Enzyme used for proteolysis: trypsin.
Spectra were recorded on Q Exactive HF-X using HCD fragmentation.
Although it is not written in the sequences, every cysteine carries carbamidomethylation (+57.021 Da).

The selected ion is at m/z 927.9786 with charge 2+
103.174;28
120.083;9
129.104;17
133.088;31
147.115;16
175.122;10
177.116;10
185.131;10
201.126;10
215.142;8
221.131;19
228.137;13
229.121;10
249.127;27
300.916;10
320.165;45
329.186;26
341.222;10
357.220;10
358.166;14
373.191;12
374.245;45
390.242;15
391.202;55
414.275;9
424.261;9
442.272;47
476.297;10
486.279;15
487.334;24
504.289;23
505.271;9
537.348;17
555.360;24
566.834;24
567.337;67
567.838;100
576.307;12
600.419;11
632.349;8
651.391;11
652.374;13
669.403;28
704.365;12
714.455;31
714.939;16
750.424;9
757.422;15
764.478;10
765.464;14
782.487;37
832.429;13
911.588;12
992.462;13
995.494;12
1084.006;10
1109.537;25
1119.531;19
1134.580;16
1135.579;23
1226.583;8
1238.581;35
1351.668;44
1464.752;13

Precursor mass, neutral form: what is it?
1853.943 Da, which is the difference m/z − 1.00728 multiplied by 2.

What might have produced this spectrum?
  TFAAILENYQQADGSVK (confident, 99%)

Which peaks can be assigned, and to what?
{"120.083": "immonium F", "129.104": "y1-H2O", "147.115": "y1", "221.131": "a2", "249.127": "b2", "320.165": "b3", "373.191": "b4-H2O", "390.242": "y4", "391.202": "b4", "486.279": "b5-H2O", "504.289": "b5", "505.271": "y5", "576.307": "y6", "704.365": "y7", "832.429": "y8", "995.494": "y9", "1109.537": "y10", "1238.581": "y11", "1351.668": "y12", "1464.752": "y13"}

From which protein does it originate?
Serine--tRNA ligase (serS, A0AAW8RA39, Carnobacterium divergens), residues 391 to 407 (not unique: other genes encoding it, 1).

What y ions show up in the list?
y1, y4, y5, y6, y7, y8, y9, y10, y11, y12 and y13.

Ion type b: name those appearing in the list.
b2, b3, b4 and b5.

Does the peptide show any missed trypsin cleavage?
None present.